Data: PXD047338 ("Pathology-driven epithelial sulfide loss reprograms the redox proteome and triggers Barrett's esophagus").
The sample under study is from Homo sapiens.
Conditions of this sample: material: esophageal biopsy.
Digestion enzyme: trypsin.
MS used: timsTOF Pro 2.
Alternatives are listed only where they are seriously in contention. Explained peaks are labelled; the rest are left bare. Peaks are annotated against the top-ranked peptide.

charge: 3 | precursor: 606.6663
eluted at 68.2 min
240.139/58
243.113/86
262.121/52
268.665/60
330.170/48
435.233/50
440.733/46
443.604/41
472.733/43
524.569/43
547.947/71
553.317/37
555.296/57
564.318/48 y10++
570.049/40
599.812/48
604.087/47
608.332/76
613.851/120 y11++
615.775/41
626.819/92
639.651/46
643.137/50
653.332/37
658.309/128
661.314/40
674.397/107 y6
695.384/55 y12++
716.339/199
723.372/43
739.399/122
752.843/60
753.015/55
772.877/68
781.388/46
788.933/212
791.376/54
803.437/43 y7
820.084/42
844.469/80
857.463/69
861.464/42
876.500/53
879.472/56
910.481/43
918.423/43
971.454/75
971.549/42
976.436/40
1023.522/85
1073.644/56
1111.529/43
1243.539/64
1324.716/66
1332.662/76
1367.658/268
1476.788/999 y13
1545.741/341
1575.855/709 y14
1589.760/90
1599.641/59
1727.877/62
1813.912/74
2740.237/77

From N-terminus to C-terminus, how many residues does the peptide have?
Number of residues: 16.

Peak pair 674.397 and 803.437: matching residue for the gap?
Here the gap is 129.040, a match for glutamate (E) with its residue mass of 129.043.

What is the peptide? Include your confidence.
NQVSYVRPAEPAFLAR (90%)